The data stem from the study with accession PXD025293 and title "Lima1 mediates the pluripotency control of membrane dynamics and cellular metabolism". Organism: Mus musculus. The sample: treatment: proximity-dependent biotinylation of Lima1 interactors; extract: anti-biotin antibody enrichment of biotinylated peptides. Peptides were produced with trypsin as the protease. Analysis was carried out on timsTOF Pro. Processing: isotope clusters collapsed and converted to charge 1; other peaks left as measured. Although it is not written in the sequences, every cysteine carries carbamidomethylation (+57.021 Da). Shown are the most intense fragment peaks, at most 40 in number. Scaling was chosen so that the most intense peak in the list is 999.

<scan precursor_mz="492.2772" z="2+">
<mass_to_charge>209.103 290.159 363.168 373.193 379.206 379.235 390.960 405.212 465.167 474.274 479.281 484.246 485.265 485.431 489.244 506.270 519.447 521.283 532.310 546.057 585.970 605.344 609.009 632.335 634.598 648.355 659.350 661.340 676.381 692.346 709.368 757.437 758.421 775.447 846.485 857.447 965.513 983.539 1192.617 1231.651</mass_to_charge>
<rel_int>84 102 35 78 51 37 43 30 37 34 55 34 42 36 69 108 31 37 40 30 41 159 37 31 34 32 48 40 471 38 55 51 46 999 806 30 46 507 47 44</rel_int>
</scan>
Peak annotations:
  506.270 y4
  605.344 y5 +V
  676.381 y6 +A
  775.447 y7 +V
  846.485 y8 +A
  209.103 b2 +HA
  379.206 b4 +VA
  489.244 y4-NH3
  659.350 y6-NH3
  757.437 y7-H2O
  758.421 y7-NH3
  290.159 b3-H2O
  692.346 b7-H2O
  983.539 precursor
Peptide: HAVAVMTVR (0.99)
Mods: none | Calculated mass: 982.5382 Da | Error: +1.7 ppm | Matched intensity: 77% | Backbone bonds with an ion: 5 of 8 | Organism: Mus musculus | Measured neutral mass: 982.540 Da